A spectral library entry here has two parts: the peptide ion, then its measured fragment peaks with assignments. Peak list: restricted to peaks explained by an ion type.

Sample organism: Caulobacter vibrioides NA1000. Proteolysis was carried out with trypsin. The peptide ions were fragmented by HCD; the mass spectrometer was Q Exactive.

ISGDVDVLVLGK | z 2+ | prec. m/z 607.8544
84.081 11 immonium K-NH3
86.097 100 immonium L/I
129.102 25 y1-H2O
130.086 7 y1-NH3
147.113 9 y1
173.128 14 a2
201.123 14 b2
204.134 6 y2
317.217 5 y3
743.469 5 y7
1014.584 3 y10
1101.613 9 y11
Reliability: firm